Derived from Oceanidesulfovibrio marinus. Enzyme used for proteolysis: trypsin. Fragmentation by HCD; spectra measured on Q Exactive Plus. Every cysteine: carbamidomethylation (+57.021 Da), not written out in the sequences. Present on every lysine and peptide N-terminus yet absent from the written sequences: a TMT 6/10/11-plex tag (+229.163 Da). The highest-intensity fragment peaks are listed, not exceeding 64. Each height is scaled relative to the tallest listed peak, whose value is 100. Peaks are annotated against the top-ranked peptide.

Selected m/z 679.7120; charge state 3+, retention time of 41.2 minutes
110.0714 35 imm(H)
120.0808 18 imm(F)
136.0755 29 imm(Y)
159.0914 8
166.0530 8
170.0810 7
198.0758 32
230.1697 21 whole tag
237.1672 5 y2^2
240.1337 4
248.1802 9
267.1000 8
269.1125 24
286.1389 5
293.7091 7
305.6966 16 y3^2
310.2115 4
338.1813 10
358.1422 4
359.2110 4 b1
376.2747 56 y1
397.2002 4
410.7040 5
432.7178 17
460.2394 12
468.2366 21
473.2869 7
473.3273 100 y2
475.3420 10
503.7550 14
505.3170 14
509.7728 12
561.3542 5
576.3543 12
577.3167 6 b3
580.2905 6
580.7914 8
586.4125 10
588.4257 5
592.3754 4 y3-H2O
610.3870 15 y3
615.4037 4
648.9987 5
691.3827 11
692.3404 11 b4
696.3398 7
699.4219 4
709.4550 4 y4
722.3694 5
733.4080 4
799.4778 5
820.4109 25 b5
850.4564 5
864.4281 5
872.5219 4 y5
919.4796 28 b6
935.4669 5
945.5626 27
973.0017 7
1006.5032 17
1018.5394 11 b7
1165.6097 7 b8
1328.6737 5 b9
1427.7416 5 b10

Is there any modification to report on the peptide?
Yes, it carries deamidation on N4.

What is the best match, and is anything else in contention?
EFAN(deam)QVVFYVHPK, probability 0.98

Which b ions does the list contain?
b1, b3, b4, b5, b6, b7, b8, b9 and b10.